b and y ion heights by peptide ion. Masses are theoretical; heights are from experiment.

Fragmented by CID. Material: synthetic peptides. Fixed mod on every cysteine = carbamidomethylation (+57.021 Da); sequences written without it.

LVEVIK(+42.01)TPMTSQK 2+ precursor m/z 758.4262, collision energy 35
275.171[1] [y2]
342.202[16] [b3]
362.203[8] [y3]
396.700[1] [y7^2]
413.258[5] [b7^2]
441.271[23] [b4]
463.251[10] [y4]
481.752[2] [y8^2]
538.294[6] [y9^2]
554.355[20] [b5]
577.828[1] [b10^2]
587.829[6] [y10^2]
594.292[2] [y5]
652.350[18] [y11^2]
691.344[78] [y6]
701.884[7] [y12^2]
724.460[57] [b6]
792.392[100] [y7]
825.508[37] [b7]
962.498[75] [y8]
1053.601[7] [b9]
1075.582[47] [y9]
1154.649[10] [b10]
1174.650[19] [y10]
1241.681[2] [b11]
1303.693[7] [y11]
1369.740[5] [b12]

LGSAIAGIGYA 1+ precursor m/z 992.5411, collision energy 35
310.140[2] [y3]
423.224[3] [y4]
442.266[3] [b5]
480.245[8] [y5]
513.303[17] [b6]
551.282[23] [y6]
570.325[28] [b7]
664.366[10] [y7]
683.409[72] [b8]
735.404[4] [y8]
740.430[26] [b9]
822.436[2] [y9]
879.457[2] [y10]
903.493[100] [b10]

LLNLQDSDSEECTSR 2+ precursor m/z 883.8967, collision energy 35
262.151[2] [y2]
341.218[17] [b3]
363.199[8] [y3]
454.302[15] [b4]
523.229[25] [y4]
535.706[2] [y9^2]
582.361[11] [b5]
652.272[33] [y5]
657.249[10] [y11^2]
697.388[15] [b6]
713.791[6] [y12^2]
770.813[32] [y13^2]
781.315[17] [y6]
784.420[5] [b7]
827.355[6] [y14^2]
868.346[33] [y7]
899.447[8] [b8]
983.373[25] [y8]
986.479[7] [b9]
1070.406[50] [y9]
1115.521[11] [b10]
1185.432[100] [y10]
1244.564[14] [b11]
1313.491[54] [y11]
1404.595[6] [b12]
1426.575[20] [y12]
1505.642[3] [b13]
1540.618[7] [y13]
1592.674[4] [b14]

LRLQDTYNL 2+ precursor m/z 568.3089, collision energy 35
246.145[14] [y2]
270.192[4] [b2]
364.208[1] [b6^2]
383.277[2] [b3]
409.208[9] [y3]
445.740[5] [b7^2]
502.762[100] [b8^2]
510.256[4] [y4]
511.335[15] [b4]
625.283[5] [y5]
626.362[12] [b5]
727.410[12] [b6]
753.341[2] [y6]
866.425[5] [y7]
890.473[49] [b7]
1004.516[13] [b8]